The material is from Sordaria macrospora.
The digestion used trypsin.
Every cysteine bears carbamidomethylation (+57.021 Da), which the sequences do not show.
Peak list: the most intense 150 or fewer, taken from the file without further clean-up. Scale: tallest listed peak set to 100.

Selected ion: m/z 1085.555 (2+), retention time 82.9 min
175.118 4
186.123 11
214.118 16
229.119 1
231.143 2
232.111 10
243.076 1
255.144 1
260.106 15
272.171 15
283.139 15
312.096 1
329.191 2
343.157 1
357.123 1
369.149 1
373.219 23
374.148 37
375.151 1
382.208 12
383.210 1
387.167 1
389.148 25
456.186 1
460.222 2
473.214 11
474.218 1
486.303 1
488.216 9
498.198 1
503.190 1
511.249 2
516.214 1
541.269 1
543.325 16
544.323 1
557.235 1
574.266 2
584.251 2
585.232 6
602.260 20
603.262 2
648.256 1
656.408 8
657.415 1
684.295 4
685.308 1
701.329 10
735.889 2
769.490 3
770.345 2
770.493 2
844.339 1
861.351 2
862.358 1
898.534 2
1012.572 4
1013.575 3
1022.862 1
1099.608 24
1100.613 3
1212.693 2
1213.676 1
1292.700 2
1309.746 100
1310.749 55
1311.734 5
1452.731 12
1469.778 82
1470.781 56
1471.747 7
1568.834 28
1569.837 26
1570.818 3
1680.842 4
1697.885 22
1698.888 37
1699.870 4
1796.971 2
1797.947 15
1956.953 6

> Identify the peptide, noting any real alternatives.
{"NVCVEVCPISNEILGLTPR": "99%"}

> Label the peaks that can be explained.
175.118 y(1), 186.123 a(2), 214.118 b(2), 229.119 int(VE), 232.111 int(VC-CO), 255.144 y(2)-NH3, 260.106 int(VC), 272.171 y(2), 357.123 b(3)-NH3, 373.219 y(3), 374.148 b(3), 375.151 b(3) isotope, 389.148 int(CVE), 456.186 b(4)-NH3, 473.214 b(4), 474.218 b(4) isotope, 486.303 y(4), 488.216 int(VCVE), 543.325 y(5), 574.266 a(5), 584.251 b(5)-H2O, 585.232 b(5)-NH3, 602.260 b(5), 603.262 b(5) isotope, 656.408 y(6), 657.415 y(6) isotope, 684.295 b(6)-NH3, 701.329 b(6), 769.490 y(7), 770.493 y(7) isotope, 844.339 b(7)-NH3, 861.351 b(7), 862.358 b(7) isotope, 898.534 y(8), 1012.572 y(9), 1013.575 y(9) isotope, 1099.608 y(10), 1100.613 y(10) isotope, 1212.693 y(11), 1309.746 y(12), 1310.749 y(12) isotope, 1469.778 y(13), 1470.781 y(13) isotope, 1568.834 y(14), 1569.837 y(14) isotope, 1697.885 y(15), 1698.888 y(15) isotope

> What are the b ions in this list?
b2, b3, b4, b5, b6 and b7.

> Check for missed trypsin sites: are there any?
No.

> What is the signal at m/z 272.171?
Identity of m/z 272.171: y(2) - the last 2 residues (PR), charge 1+.